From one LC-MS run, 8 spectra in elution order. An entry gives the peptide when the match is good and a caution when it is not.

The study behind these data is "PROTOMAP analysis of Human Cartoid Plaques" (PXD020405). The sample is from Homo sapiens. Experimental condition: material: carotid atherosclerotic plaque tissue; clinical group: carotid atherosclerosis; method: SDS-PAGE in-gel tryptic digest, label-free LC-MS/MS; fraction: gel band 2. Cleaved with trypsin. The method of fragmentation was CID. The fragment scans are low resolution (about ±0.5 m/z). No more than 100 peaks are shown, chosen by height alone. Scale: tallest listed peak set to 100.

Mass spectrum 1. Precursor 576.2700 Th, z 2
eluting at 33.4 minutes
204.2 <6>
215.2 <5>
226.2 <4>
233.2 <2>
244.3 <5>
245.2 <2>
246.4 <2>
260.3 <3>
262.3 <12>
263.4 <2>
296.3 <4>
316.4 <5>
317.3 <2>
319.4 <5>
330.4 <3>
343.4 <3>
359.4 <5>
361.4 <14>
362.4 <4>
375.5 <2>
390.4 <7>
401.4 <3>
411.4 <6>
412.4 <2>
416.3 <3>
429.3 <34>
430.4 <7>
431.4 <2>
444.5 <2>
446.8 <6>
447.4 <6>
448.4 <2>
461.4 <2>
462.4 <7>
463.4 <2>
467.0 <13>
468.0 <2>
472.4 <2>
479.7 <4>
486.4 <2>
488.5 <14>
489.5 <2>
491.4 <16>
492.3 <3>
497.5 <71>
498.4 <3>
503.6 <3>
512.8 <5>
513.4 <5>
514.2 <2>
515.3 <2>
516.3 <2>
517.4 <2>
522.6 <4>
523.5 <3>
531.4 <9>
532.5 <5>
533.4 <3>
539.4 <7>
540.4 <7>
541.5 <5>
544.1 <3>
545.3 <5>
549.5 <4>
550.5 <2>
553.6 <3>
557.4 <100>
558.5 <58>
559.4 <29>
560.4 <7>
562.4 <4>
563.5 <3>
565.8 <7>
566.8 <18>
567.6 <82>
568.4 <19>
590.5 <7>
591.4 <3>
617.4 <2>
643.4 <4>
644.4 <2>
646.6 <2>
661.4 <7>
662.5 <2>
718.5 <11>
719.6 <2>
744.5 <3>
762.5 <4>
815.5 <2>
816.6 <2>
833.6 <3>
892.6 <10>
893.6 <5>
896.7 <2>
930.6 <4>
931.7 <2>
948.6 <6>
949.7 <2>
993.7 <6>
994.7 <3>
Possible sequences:
  SATC[Propionamide]QVTADGK (highly likely)
Elemental formula: C45H78N14O19S
Intensity explained: 36%
Interpreted peaks:
204.2: y2
260.3: b3
319.4: y3
390.4: y4
416.3: b4-18
488.5: y9-18(2+)
491.4: y5
492.3: y5 iso1
497.5: y9(2+)
545.3: b5-17
562.4: b5
567.6: p-18(2+)
590.5: y6
591.4: y6 iso1
643.4: b6-18
661.4: b6
662.5: b6 iso1
718.5: y7
719.6: y7 iso1
744.5: b7-18
762.5: b7
815.5: b8-18
833.6: b8
892.6: y8
893.6: y8 iso1
930.6: b9-18
931.7: b9-18 iso1
948.6: b9
949.7: b9 iso1

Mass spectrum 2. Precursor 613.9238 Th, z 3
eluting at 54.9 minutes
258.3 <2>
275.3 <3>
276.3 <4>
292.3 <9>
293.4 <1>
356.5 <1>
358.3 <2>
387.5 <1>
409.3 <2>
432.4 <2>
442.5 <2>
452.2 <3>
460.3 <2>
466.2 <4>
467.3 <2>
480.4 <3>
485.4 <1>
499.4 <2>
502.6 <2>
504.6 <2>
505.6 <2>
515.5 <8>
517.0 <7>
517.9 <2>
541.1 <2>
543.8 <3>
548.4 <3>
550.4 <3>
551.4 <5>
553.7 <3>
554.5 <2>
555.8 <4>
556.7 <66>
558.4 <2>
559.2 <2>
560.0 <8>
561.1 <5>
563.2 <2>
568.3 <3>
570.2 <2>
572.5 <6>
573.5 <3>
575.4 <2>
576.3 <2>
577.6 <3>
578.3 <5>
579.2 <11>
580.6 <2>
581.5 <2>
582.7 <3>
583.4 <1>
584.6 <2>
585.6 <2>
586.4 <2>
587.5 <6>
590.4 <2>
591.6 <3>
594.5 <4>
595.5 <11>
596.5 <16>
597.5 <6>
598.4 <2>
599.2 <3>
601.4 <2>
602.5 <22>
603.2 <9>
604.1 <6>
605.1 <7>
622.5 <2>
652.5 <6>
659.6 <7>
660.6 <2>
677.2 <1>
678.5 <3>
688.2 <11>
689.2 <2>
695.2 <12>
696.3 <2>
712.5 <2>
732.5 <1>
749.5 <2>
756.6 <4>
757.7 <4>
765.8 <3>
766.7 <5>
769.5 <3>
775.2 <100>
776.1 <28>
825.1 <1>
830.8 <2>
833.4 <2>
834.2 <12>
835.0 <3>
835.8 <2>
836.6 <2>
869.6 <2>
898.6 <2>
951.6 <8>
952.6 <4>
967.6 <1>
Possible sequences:
  YQC[Propionamide]AC[Carbamidomethyl]NPGYHSTPDR (highly likely)
Elemental formula: C76H110N24O26S2
Intensity explained: 26%
Interpreted peaks:
292.3: b2
466.2: b3
467.3: b3 iso1
560.0: y14(3+)
688.2: y12(2+)
695.2: y6-17
696.3: y6-17 iso1
775.2: y13(2+)

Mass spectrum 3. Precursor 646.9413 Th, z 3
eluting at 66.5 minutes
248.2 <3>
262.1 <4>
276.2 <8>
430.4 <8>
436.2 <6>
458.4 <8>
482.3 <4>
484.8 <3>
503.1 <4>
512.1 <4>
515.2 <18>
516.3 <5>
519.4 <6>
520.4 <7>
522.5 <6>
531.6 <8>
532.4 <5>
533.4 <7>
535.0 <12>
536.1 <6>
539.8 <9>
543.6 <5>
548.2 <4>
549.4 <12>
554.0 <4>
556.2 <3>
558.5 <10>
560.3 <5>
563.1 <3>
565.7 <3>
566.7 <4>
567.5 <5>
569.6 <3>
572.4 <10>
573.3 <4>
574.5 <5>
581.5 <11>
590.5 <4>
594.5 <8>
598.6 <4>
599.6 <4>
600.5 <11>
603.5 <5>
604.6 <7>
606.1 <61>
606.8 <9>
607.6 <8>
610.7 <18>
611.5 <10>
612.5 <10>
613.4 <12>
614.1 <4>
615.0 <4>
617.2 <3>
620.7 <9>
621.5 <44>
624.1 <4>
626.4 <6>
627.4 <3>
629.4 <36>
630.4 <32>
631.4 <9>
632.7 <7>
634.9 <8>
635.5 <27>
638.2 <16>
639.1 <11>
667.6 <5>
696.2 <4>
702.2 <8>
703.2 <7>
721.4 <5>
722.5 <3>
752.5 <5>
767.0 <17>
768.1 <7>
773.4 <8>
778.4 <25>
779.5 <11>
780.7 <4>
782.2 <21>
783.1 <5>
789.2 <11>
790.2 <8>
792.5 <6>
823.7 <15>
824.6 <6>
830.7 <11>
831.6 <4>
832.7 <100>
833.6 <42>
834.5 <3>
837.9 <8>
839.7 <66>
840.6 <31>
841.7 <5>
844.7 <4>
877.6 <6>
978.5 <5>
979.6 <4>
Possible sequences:
  TC[Propionamide]TC[Carbamidomethyl]DTAHTVGDGLTC[Carbamidomethyl]R (more likely than not)
Interpreted peaks:
248.2: a2
276.2: b2
436.2: y3
549.4: y4
558.5: y10(2+)
572.4: b10-18(2+)
581.5: b10(2+)
606.1: y5
613.4: y16(3+)
635.5: y12-18(2+)
702.2: y13(2+)
721.4: y6
778.4: y7
779.5: y7 iso1
782.2: y14(2+)
832.7: y15(2+)
877.6: y8
978.5: y9
979.6: y9 iso1

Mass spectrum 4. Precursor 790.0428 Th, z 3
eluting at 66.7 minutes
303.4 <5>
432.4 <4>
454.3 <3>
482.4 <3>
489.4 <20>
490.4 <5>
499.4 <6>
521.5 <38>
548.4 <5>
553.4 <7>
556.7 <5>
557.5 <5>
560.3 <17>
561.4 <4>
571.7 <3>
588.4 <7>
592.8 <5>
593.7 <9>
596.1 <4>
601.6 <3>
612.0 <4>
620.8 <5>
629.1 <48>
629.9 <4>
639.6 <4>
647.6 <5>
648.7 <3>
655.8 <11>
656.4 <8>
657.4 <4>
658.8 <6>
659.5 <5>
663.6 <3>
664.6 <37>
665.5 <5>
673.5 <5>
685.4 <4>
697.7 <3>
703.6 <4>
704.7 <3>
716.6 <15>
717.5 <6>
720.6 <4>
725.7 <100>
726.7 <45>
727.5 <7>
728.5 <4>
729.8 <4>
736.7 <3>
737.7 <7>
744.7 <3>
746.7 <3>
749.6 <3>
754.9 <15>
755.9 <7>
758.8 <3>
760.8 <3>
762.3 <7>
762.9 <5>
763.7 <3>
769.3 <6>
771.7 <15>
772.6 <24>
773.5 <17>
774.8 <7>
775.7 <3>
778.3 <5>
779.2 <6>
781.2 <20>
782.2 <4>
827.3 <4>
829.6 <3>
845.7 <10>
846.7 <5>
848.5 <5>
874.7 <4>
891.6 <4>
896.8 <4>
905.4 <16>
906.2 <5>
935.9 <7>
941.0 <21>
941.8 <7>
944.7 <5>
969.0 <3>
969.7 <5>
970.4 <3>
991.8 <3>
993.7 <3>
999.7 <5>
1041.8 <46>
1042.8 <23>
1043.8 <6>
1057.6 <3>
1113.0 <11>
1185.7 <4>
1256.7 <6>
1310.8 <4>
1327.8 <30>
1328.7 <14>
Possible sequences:
  NQANAC[Propionamide]QQQQAAPVEGVAGEQR (more likely than not)
Interpreted peaks:
303.4: y2
432.4: y3
489.4: y4
490.4: y4 iso1
499.4: b5
521.5: y10(2+)
560.3: y5
561.4: y5 iso1
593.7: b10(2+)
629.1: b11(2+)
656.4: y13(2+) or b6-17
659.5: y6
664.6: b12(2+)
673.5: b6
716.6: y7
717.5: y7 iso1
845.7: y8
846.7: y8 iso1
944.7: y9
1041.8: y10
1042.8: y10 iso1
1057.6: b9
1113.0: y11
1185.7: b10
1256.7: b11
1327.8: b12
1328.7: b12 iso1

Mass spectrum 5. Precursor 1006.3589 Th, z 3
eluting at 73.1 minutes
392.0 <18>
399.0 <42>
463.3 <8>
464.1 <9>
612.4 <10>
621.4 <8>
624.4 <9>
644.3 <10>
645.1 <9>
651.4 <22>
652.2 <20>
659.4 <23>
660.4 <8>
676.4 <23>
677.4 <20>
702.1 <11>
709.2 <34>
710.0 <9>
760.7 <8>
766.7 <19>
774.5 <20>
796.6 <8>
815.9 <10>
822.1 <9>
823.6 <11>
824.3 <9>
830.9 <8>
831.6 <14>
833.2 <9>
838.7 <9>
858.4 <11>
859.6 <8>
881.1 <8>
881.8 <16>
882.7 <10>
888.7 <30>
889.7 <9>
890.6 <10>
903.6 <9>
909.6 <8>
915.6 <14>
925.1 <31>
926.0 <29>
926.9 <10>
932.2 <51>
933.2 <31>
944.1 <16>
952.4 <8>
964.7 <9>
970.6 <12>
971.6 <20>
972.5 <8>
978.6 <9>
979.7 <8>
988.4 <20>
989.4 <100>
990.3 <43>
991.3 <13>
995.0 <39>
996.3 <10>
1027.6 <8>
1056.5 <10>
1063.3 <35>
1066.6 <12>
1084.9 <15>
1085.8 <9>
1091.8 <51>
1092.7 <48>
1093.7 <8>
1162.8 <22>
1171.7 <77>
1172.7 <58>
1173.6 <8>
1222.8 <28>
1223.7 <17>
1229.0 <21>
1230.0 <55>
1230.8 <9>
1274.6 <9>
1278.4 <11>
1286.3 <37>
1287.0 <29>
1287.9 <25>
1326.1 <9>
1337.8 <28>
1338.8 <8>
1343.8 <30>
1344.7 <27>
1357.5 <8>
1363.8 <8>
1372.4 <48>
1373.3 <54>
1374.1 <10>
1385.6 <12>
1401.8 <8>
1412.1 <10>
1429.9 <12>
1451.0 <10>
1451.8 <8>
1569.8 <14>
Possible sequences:
  C[Carbamidomethyl]NGDNDC[Carbamidomethyl]GDFSDEDDC[Carbamidomethyl]ESEPR[Methyl]PPC[Carbamidomethyl]R (less likely)
  C[Carbamidomethyl]NGDNDC[Carbamidomethyl]GDFSDEDDC[Carbamidomethyl]ESE[Methyl]PRPPC[Carbamidomethyl]R (less likely)
  C[Carbamidomethyl]NGDNDC[Carbamidomethyl]GDFSDEDDC[Carbamidomethyl]E[Methyl]SEPRPPC[Carbamidomethyl]R (less likely)
Interpreted peaks for the first candidate:
399.0: y6(2+)
463.3: y7(2+)
651.4: y10(2+)
676.4: b6
709.2: y17(3+) or y11(2+)
766.7: y12(2+)
796.6: y6
830.9: y13(2+)
888.7: y14(2+)
932.2: y15(2+)
1063.3: y17(2+)
1091.8: y18(2+)
1171.7: y19(2+)
1229.0: y20(2+)
1286.3: y21(2+)
1343.8: y22(2+)
1357.5: b12
1363.8: y23-17(2+)
1372.4: y23(2+)

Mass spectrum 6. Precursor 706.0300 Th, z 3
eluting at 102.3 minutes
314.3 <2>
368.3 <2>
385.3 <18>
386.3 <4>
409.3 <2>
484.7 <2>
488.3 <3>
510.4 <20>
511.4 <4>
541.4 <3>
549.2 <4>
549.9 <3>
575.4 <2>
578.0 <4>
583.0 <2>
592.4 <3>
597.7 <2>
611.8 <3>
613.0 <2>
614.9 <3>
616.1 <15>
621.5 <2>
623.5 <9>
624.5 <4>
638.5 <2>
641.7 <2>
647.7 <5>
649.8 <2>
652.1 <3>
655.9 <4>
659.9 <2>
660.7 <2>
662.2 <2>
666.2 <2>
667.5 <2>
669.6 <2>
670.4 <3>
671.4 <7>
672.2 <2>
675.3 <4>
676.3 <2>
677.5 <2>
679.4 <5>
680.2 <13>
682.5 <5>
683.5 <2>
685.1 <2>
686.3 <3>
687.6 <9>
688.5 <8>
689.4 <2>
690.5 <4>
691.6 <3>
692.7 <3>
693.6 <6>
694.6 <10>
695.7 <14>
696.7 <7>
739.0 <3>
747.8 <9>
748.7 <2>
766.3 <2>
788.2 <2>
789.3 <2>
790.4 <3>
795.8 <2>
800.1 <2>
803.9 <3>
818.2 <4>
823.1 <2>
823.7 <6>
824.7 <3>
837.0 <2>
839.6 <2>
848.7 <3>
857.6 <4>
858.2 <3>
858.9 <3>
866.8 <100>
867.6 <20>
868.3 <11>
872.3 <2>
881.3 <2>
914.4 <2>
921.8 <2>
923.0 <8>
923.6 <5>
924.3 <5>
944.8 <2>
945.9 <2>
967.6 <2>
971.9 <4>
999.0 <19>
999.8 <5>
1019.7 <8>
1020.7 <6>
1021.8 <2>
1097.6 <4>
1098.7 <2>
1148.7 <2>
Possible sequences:
  C[Propionamide]PLPGTAKEEPVEALTFSR (more likely than not)
Interpreted peaks:
385.3: b3
386.3: b3 iso1
409.3: y3
510.4: y4
616.1: y17(3+)
623.5: y5
624.5: y5 iso1
694.6: y6
747.8: b14(2+)
839.6: b8
866.8: y16(2+)
1019.7: y9
1020.7: y9 iso1
1097.6: b10
1098.7: b10 iso1
1148.7: y10

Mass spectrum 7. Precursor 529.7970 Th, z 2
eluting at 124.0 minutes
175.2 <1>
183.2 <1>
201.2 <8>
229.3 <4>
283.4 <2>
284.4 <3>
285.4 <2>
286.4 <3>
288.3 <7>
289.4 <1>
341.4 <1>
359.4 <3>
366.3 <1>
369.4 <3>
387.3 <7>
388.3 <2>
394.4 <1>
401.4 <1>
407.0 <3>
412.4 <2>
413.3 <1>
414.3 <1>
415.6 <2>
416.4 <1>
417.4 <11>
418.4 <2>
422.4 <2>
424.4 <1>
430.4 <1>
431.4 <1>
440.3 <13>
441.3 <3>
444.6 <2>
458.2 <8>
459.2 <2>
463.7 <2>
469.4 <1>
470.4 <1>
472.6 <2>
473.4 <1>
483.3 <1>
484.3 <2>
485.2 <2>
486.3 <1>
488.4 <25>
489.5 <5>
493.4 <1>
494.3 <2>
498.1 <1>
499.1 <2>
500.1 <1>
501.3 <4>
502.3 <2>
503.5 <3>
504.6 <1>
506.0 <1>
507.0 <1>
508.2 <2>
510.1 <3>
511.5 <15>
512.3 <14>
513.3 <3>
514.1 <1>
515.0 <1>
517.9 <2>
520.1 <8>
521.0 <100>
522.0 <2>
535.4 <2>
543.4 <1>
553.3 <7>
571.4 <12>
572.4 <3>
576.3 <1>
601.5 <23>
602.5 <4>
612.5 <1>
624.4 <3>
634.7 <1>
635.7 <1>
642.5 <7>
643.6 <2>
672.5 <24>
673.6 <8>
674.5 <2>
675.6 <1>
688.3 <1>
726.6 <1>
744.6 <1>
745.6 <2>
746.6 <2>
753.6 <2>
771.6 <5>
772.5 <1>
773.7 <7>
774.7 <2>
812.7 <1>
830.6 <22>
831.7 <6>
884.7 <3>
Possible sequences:
  N[Deamidated]LGTALAELR (almost certain)
Elemental formula: C45H79N13O16
Intensity explained: 69%
Interpreted peaks:
201.2: a2
229.3: b2
286.4: b3
288.3: y2
359.4: a4
369.4: b4-18
387.3: b4
388.3: b4 iso1
417.4: y3
418.4: y3 iso1
440.3: b5-18
472.6: y9(2+)
488.4: y4
489.5: y4 iso1
521.0: p-18(2+)
553.3: b6-18
571.4: b6
572.4: b6 iso1
601.5: y5
602.5: y5 iso1
624.4: b7-18
642.5: b7
643.6: b7 iso1
672.5: y6
673.6: y6 iso1
753.6: b8-18
771.6: b8
772.5: b8 iso1
773.7: y7
774.7: y7 iso1
830.6: y8
831.7: y8 iso1
884.7: b9

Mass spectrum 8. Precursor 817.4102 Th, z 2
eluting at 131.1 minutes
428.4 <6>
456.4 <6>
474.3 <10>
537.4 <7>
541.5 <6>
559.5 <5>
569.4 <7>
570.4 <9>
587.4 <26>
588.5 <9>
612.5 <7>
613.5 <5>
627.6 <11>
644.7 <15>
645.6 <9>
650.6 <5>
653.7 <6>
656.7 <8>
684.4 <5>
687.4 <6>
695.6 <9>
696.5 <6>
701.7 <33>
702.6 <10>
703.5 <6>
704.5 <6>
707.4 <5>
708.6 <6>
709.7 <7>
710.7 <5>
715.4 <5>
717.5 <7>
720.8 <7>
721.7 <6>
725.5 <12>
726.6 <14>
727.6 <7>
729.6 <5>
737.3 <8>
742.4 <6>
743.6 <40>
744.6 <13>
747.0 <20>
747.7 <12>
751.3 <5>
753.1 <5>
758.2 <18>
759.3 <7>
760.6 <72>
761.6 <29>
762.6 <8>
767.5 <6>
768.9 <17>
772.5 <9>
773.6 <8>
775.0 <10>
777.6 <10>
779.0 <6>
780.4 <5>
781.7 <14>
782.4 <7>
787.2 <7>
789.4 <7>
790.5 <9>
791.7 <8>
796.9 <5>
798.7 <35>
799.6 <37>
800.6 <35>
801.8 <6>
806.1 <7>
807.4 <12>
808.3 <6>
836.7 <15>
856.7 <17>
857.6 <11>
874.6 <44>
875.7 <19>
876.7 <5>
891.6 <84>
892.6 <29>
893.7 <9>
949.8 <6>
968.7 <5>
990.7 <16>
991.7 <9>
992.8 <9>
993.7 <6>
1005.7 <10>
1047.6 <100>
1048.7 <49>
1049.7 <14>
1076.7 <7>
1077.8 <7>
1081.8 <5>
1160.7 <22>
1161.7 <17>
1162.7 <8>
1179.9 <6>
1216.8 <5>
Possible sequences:
  TMLQIGVMPMLN[Deamidated]ER (more likely than not)
Interpreted peaks:
456.4: b4-18
474.3: b4
559.5: a5
569.4: b5-18
570.4: b5-17
587.4: b5
588.5: b5 iso1
627.6: b6-17
701.7: y12(2+)
726.6: b7-17
727.6: b7-17 iso1
743.6: b7
744.6: b7 iso1
760.6: y6
761.6: y6 iso1
874.6: b8
875.7: b8 iso1
891.6: y7
892.6: y7 iso1
990.7: y8
991.7: y8 iso1
1047.6: y9
1048.7: y9 iso1
1160.7: y10
1161.7: y10 iso1